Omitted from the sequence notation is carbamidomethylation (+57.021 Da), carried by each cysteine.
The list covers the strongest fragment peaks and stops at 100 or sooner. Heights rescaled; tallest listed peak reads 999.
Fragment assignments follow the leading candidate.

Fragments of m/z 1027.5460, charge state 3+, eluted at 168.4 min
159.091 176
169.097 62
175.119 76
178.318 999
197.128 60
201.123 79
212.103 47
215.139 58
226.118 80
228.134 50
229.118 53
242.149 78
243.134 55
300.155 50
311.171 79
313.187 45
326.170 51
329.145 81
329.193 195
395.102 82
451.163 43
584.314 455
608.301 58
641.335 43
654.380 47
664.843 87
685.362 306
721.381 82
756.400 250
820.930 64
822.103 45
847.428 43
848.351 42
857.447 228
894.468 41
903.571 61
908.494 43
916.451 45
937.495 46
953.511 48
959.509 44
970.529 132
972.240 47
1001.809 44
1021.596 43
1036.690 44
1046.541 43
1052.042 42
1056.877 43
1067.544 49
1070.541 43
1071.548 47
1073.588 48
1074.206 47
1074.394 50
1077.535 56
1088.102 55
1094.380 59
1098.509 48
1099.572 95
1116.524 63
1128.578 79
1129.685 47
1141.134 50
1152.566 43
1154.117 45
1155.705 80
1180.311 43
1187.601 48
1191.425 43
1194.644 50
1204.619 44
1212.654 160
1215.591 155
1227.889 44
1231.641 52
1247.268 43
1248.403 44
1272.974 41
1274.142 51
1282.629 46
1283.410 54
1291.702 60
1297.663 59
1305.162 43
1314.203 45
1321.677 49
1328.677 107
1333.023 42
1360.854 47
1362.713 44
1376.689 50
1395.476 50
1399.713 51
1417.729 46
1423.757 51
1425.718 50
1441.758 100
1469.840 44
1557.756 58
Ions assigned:
| m/z | ion |
|---|---|
| 175.12 | y1 |
| 226.12 | int. APG |
| 300.16 | int. EAV |
| 313.19 | int. LQA |
| 329.15 | int. QAE |
| 329.19 | y3 |
| 584.31 | y6 |
| 685.36 | y7 |
| 756.40 | y8 |
| 857.45 | y9 |
| 916.45 | b9 |
| 953.51 | y10-NH3 |
| 970.53 | y10 |
| 1098.51 | b11-H2O |
| 1099.57 | y11 |
| 1116.52 | b11 |
| 1187.60 | a12 |
| 1194.64 | y12-H2O |
| 1212.65 | y12 |
| 1215.59 | b12 |
| 1328.68 | b13 |
| 1423.76 | b14-H2O |
| 1441.76 | b14 |
Assignment: MGTGVDELLEAVLLQAEVLELTATPSAPGR - good, 90%
Modifications: none
Chemical formula: C134H226N34O46S
Theoretical neutral mass: 3079.6111 Da
Mass error: +1.6 ppm
Share of listed intensity explained: 36%
Bond coverage: 14 of 29
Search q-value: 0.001
Order not fixed by the main ion series: M1-L9, E10-A11, Q15-V18, P25-A27, P28-G29

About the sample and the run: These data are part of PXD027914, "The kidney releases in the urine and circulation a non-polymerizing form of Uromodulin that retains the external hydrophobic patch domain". The sample: organism: Homo sapiens; method: Orbitrap Fusion Lumos, trypsin digest, EThcD. The protein sample was treated with trypsin for digestion. Fragmentation was done with HCD.